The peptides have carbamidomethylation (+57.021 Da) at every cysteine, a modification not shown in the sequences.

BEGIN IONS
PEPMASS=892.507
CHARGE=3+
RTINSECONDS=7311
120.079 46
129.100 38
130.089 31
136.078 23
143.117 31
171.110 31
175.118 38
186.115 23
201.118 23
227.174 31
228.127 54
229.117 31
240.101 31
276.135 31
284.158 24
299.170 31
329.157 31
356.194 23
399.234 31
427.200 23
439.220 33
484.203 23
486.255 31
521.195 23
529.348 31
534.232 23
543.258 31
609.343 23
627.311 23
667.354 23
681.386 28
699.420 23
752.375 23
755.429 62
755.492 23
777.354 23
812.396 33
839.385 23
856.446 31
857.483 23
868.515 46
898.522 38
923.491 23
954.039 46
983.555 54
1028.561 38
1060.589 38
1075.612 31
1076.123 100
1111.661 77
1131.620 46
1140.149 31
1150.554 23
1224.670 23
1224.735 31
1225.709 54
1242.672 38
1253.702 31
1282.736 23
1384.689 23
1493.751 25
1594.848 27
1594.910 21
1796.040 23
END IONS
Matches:
1. AVVQQGGLQSIEQLIKDLPELLQR - 90%
Modifications: none | Monoisotopic mass: 2674.5018 Da | Bond coverage: 10 of 23 | Measured neutral mass: 2674.499 Da
Assignments:
143.117: a2
171.110: b2
175.118: y1
299.170: internal GLQ
356.194: internal VQQ
399.234: y3-17
529.348: y4
755.429: y6
868.515: y7
983.555: y8
1075.612: y19^2+
1111.661: y9
1224.735: y10
1242.672: b23-17^2+
1594.910: y13

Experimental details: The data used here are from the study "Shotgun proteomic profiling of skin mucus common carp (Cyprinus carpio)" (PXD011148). Species sampled: Cyprinus carpio. enzyme=trypsin. Spectrometer: TripleTOF 5600.